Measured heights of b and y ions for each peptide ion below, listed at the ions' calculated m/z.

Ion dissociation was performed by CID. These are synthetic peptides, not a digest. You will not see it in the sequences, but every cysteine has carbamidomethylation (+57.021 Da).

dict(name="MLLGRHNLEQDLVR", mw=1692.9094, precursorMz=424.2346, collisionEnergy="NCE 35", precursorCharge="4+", data=[(137.597,3,"y2++"),(175.119,46,"y1"),(194.139,36,"y3++"),(236.804,2,"b6+++"),(245.132,69,"b2"),(251.653,14,"y4++"),(274.187,571,"y2"),(286.173,3,"b5++"),(312.513,46,"b8+++"),(315.682,53,"y5++"),(355.527,215,"b9+++"),(358.216,16,"b3"),(375.200,20,"y9+++"),(380.203,18,"y6++"),(387.271,204,"y3"),(398.213,342,"b10+++"),(415.237,273,"b4"),(436.556,379,"b11+++"),(436.745,379,"y7++"),(446.241,13,"y11+++"),(468.266,74,"b8++"),(474.250,132,"b12+++"),(483.936,198,"y12+++"),(493.767,9,"y8++"),(502.298,213,"y4"),(507.273,9,"b13+++"),(521.630,317,"y13+++"),(532.787,242,"b9++"),(562.296,21,"y9++"),(571.338,21,"b5"),(596.816,92,"b10++"),(630.357,82,"y5"),(640.347,3,"y10++"),(654.330,1000,"b11++"),(708.397,4,"b6"),(710.872,29,"b12++"),(725.400,3,"y12++"),(759.400,10,"y6"),(760.406,4,"b13++"),(822.440,1,"b7")])

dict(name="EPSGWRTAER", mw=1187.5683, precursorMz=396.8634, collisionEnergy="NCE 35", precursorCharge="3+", data=[(152.584,3,"y2++"),(175.119,14,"y1"),(188.103,5,"y3++"),(227.103,4,"b2"),(238.627,13,"y4++"),(304.162,87,"y2"),(314.135,9,"b3"),(316.677,1000,"y5++"),(371.156,16,"b4"),(375.199,122,"y3"),(407.696,5,"b7++"),(409.717,206,"y6++"),(438.228,141,"y7++"),(476.246,87,"y4"),(481.744,381,"y8++"),(530.270,84,"y9++"),(557.235,3,"b5"),(814.384,1,"b7"),(885.421,1,"b8")])

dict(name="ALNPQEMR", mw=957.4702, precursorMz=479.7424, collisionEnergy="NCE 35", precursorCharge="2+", data=[(175.119,13,"y1"),(185.128,169,"b2"),(282.134,7,"y4++"),(299.171,254,"b3"),(306.159,49,"y2"),(330.660,38,"y5++"),(387.682,802,"y6++"),(396.224,9,"b4"),(435.202,30,"y3"),(444.224,36,"y7++"),(524.283,14,"b5"),(563.261,20,"y4"),(653.325,38,"b6"),(660.313,1000,"y5"),(774.356,628,"y6"),(784.366,18,"b7")])

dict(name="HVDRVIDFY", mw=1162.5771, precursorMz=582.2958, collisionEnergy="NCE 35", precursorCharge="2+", data=[(182.081,50,"y1"),(237.135,161,"b2"),(254.635,24,"b4++"),(304.169,29,"b5++"),(329.150,152,"y2"),(352.162,34,"b3"),(360.711,140,"b6++"),(406.719,2,"y6++"),(418.225,1000,"b7++"),(444.177,29,"y3"),(491.759,915,"b8++"),(508.263,41,"b4"),(513.766,1,"y8++"),(557.261,12,"y4"),(607.331,58,"b5"),(656.329,4,"y5"),(720.415,205,"b6"),(812.430,49,"y6"),(835.442,323,"b7"),(927.457,444,"y7"),(982.510,132,"b8"),(1026.526,152,"y8")])

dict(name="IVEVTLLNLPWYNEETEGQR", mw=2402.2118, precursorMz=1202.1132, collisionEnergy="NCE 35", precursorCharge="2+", data=[(342.202,1,"b3"),(360.199,14,"y3"),(441.271,7,"b4"),(489.242,11,"y4"),(542.318,13,"b5"),(590.289,28,"y5"),(655.403,42,"b6"),(656.284,14,"y10++"),(719.332,24,"y6"),(761.352,2,"y12++"),(768.487,60,"b7"),(818.374,2,"y13++"),(848.374,42,"y7"),(882.529,91,"b8"),(931.458,3,"y15++"),(962.417,106,"y8"),(995.614,422,"b9"),(1092.666,8,"b10"),(1125.481,77,"y9"),(1145.571,3,"y19++"),(1278.746,13,"b11"),(1311.560,24,"y10"),(1408.613,1000,"y11"),(1441.809,28,"b12"),(1521.697,135,"y12"),(1555.852,6,"b13"),(1635.740,131,"y13"),(1684.895,8,"b14"),(1748.824,59,"y14"),(1813.937,8,"b15"),(1861.908,11,"y15"),(1914.985,4,"b16"),(1962.956,8,"y16")])

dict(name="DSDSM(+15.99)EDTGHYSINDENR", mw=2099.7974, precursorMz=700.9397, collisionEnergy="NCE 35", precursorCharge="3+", data=[(203.066,17,"b2"),(267.119,2,"y4++"),(289.162,40,"y2"),(318.093,36,"b3"),(324.141,9,"y5++"),(380.683,15,"y6++"),(405.125,40,"b4"),(418.204,55,"y3"),(424.199,10,"y7++"),(505.731,20,"y8++"),(533.231,61,"y4"),(546.183,26,"b10++"),(552.161,51,"b5"),(574.260,68,"y9++"),(602.771,221,"y10++"),(627.714,244,"b11++"),(647.274,292,"y5"),(653.295,452,"y11++"),(671.230,76,"b12++"),(681.203,60,"b6"),(710.808,208,"y12++"),(727.772,60,"b13++"),(760.358,124,"y6"),(775.329,588,"y13++"),(784.794,35,"b14++"),(796.230,69,"b7"),(842.307,53,"b15++"),(847.390,121,"y7"),(848.847,542,"y14++"),(892.363,845,"y15++"),(897.278,56,"b8"),(949.877,1000,"y16++"),(954.299,8,"b9"),(963.850,8,"b17++"),(993.393,8,"y17++"),(1010.454,70,"y8"),(1091.358,9,"b10"),(1147.513,4,"y9"),(1204.534,2,"y10"),(1254.422,4,"b11"),(1305.582,12,"y11"),(1341.454,8,"b12"),(1420.609,3,"y12"),(1454.538,2,"b13"),(1568.581,1,"b14")])

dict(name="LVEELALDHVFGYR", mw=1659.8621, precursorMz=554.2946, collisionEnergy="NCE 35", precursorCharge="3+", data=[(175.119,16,"y1"),(198.106,1,"y3++"),(213.160,787,"b2"),(271.640,9,"y4++"),(321.174,3,"y5++"),(338.182,15,"y2"),(342.202,117,"b3"),(389.703,106,"y6++"),(395.204,121,"y3"),(447.217,357,"y7++"),(471.245,151,"b4"),(503.759,636,"y8++"),(539.277,1000,"y9++"),(542.272,339,"y4"),(560.306,16,"b10++"),(584.329,151,"b5"),(595.819,775,"y10++"),(633.840,47,"b11++"),(641.341,75,"y5"),(655.366,163,"b6"),(660.341,805,"y11++"),(662.351,19,"b12++"),(743.882,11,"b13++"),(768.450,68,"b7"),(778.399,37,"y6"),(883.477,21,"b8"),(893.426,79,"y7"),(1006.510,49,"y8"),(1020.536,48,"b9"),(1077.548,18,"y9"),(1119.604,23,"b10"),(1190.632,2,"y10")])

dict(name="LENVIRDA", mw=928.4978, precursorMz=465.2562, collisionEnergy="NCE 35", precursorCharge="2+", data=[(205.082,82,"y2"),(243.134,426,"b2"),(287.171,1,"y5++"),(344.193,31,"y6++"),(357.177,146,"b3"),(361.183,237,"y3"),(363.219,58,"b6++"),(408.714,19,"y7++"),(420.732,260,"b7++"),(456.245,543,"b4"),(474.267,702,"y4"),(569.329,95,"b5"),(573.336,171,"y5"),(687.378,1000,"y6"),(725.430,187,"b6"),(816.421,43,"y7"),(840.457,9,"b7")])

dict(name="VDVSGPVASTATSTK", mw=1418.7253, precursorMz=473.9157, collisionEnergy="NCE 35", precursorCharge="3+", data=[(147.113,45,"y1"),(168.100,4,"y3++"),(215.103,821,"b2"),(248.160,96,"y2"),(254.142,22,"y5++"),(304.666,100,"y6++"),(314.171,561,"b3"),(335.193,73,"y3"),(348.182,375,"y7++"),(383.701,258,"y8++"),(401.203,233,"b4"),(433.235,125,"y9++"),(436.240,496,"y4"),(458.225,287,"b5"),(481.761,145,"y10++"),(507.277,569,"y5"),(510.272,302,"y11++"),(553.788,544,"y12++"),(555.277,355,"b6"),(603.322,1000,"y13++"),(608.325,390,"y6"),(654.346,612,"b7"),(660.836,147,"y14++"),(695.357,514,"y7"),(725.383,409,"b8"),(766.394,310,"y8"),(812.415,56,"b9"),(865.463,44,"y9"),(913.463,21,"b10"),(984.500,4,"b11"),(1172.579,5,"b13")])

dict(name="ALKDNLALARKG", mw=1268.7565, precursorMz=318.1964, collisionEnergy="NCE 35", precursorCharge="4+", data=[(144.429,1,"y4+++"),(157.115,159,"b3++"),(182.124,1,"y5+++"),(185.128,74,"b2"),(204.134,2,"y2"),(205.803,7,"y6+++"),(214.629,7,"b4++"),(216.140,7,"y4++"),(243.497,31,"y7+++"),(271.650,12,"b5++"),(272.682,122,"y5++"),(281.512,2,"y8+++"),(308.200,583,"y6++"),(313.223,4,"b3"),(328.192,24,"b6++"),(360.235,6,"y3"),(362.552,1000,"y10+++"),(364.742,77,"y7++"),(400.247,828,"y11+++"),(420.253,6,"b8++"),(421.764,11,"y8++"),(428.250,7,"b4"),(431.272,26,"y4"),(455.771,1,"b9++"),(479.277,22,"y9++"),(542.293,52,"b5"),(543.325,22,"y10++"),(544.357,25,"y5"),(615.394,2,"y6"),(655.377,2,"b6"),(726.414,1,"b7")])

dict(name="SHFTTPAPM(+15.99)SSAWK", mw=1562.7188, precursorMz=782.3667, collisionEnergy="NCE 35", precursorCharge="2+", data=[(225.098,50,"b2"),(333.192,16,"y2"),(372.167,202,"b3"),(404.229,11,"y3"),(411.694,2,"y7++"),(420.206,1,"b8++"),(447.213,3,"y8++"),(473.214,72,"b4"),(491.261,12,"y4"),(495.739,8,"y9++"),(537.240,17,"b10++"),(546.263,31,"y10++"),(574.262,232,"b5"),(578.293,21,"y5"),(580.756,1,"b11++"),(596.787,1,"y11++"),(616.274,5,"b12++"),(670.321,22,"y12++"),(671.315,6,"b6"),(709.314,14,"b13++"),(725.329,9,"y6"),(738.851,34,"y13++"),(742.352,82,"b7"),(822.381,138,"y7"),(839.405,4,"b8"),(893.419,27,"y8"),(986.440,14,"b9"),(990.471,1000,"y9"),(1073.472,15,"b10"),(1091.519,212,"y10"),(1160.504,11,"b11"),(1192.567,310,"y11"),(1231.541,29,"b12"),(1339.635,291,"y12"),(1417.620,36,"b13"),(1476.694,1,"y13")])

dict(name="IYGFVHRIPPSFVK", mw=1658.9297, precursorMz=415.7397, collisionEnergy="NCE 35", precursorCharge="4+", data=[(123.594,1,"y2++"),(147.113,93,"y1"),(197.128,16,"y3++"),(246.181,5,"y2"),(277.155,80,"b2"),(289.171,3,"y5++"),(291.829,6,"b7+++"),(315.196,3,"y8+++"),(329.524,17,"b8+++"),(334.176,17,"b3"),(337.697,162,"y6++"),(359.190,7,"b6++"),(360.882,18,"y9+++"),(361.875,44,"b9+++"),(393.250,65,"y3"),(393.905,41,"y10+++"),(394.226,41,"b10+++"),(394.239,41,"y7++"),(423.236,30,"b11+++"),(437.240,122,"b7++"),(442.928,16,"y11+++"),(461.935,1000,"y12+++"),(472.259,41,"b12+++"),(472.290,41,"y8++"),(480.282,52,"y4"),(481.245,22,"b4"),(493.782,48,"b8++"),(505.282,6,"b13+++"),(540.819,106,"y9++"),(542.309,31,"b9++"),(577.334,53,"y5"),(580.313,5,"b5"),(590.353,63,"y10++"),(590.835,63,"b10++"),(634.351,16,"b11++"),(663.888,45,"y11++"),(674.387,101,"y6"),(692.398,44,"y12++"),(707.885,35,"b12++"),(717.372,7,"b6"),(757.419,1,"b13++"),(787.471,4,"y7"),(873.473,18,"b7"),(986.557,1,"b8")])

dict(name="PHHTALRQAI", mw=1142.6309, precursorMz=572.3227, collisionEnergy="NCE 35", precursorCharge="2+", data=[(203.139,2,"y2"),(235.119,868,"b2"),(329.177,8,"b6++"),(331.198,27,"y3"),(336.214,3,"y6++"),(372.178,130,"b3"),(386.737,7,"y7++"),(407.228,34,"b7++"),(455.267,241,"y8++"),(471.257,141,"b8++"),(473.226,35,"b4"),(487.299,163,"y4"),(506.775,798,"b9++"),(523.796,363,"y9++"),(544.263,93,"b5"),(600.383,90,"y5"),(657.347,93,"b6"),(671.420,165,"y6"),(772.468,450,"y7"),(813.448,92,"b7"),(909.526,1000,"y8"),(941.506,17,"b8"),(1012.544,5,"b9"),(1046.585,3,"y9")])

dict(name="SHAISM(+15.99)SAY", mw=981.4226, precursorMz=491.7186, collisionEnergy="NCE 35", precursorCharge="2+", data=[(182.081,493,"y1"),(205.113,2,"b4++"),(225.098,21,"b2"),(253.118,82,"y2"),(296.135,48,"b3"),(322.147,31,"b6++"),(340.150,68,"y3"),(365.663,49,"b7++"),(401.182,719,"b8++"),(409.219,155,"b4"),(448.203,16,"y8++"),(496.251,2,"b5"),(574.218,124,"y5"),(643.287,98,"b6"),(687.302,13,"y6"),(730.319,141,"b7"),(758.339,15,"y7"),(801.356,1000,"b8")])